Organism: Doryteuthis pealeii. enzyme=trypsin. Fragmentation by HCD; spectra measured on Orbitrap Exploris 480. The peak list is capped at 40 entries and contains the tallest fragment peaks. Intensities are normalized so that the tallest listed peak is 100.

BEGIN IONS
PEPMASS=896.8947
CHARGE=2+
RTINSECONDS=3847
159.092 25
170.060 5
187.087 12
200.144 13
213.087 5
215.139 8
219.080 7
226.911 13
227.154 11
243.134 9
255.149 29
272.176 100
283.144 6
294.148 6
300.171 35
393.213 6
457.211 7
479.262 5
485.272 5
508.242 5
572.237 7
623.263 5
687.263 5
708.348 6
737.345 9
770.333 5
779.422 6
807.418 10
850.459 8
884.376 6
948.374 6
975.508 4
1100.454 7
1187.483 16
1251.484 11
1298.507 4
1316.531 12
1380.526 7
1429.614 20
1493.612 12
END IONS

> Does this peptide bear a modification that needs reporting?
Yes. Reportable: oxidation on M13.

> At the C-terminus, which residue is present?
K, that is, lysine.

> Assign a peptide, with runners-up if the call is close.
1. WILESSENFDDYM(+15.99)K, 99%

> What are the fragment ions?
immonium W: 159.092
internal-LE-CO: 215.139
internal-LE: 243.134
a2: 272.176
y2: 294.148
b2: 300.171
y3-CH4SO: 393.213
y3: 457.211
y4-CH4SO: 508.242
y4: 572.237
y5-CH4SO: 623.263
y5: 687.263
y6-CH4SO: 770.333
y7-CH4SO: 884.376
y7: 948.374
y9-CH4SO: 1100.454
y10-CH4SO: 1187.483
y10: 1251.484
y11-CH4SO: 1316.531
y11: 1380.526
y12-CH4SO: 1429.614
y12: 1493.612

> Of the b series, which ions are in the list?
b2.

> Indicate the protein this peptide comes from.
Sodium/calcium exchanger regulatory protein 1 (C4N147), residues 9 to 22.